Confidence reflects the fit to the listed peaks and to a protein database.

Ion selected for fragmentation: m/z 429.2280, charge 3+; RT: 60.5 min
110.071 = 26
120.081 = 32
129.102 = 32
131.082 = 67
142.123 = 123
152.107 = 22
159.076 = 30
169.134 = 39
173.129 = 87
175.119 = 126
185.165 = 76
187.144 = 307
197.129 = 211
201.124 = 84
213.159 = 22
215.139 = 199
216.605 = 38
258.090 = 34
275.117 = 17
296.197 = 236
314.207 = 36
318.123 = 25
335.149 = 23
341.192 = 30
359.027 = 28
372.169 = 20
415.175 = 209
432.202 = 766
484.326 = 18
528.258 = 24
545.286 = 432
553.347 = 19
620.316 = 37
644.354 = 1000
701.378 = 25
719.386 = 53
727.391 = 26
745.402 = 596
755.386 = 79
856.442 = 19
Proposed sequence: SASLAHVNSMLR, probability 90%
Intensity explained: 7%; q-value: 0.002; From protein: Rootletin-like coiled-coil domain-containing protein (DPMN_119769, A0A9D4GJU7); Residues whose order the peaks leave open: S1-A2, S3-A5, N8-L11
Marked peaks:
H immonium	110.071
a2	131.082
b2	159.076
y1	175.119
y5	620.316
y6-18	701.378
y6	719.386
y7	856.442

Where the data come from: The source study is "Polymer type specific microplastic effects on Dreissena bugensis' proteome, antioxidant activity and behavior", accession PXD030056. The sample was sourced from Dreissena rostriformis bugensis. Digestive gland lysed in urea/thiourea/CHAPS buffer, sonicated, reduced, alkylated and trypsin-digested in solution; nano-LC on PepMap C18 (50 cm) with 170 min gradient; Q Exactive HF-X data-dependent acquisition, top 15. Conditions of this sample: material: digestive gland. Proteins were cut into peptides with trypsin. Instrument | Q Exactive HF-X.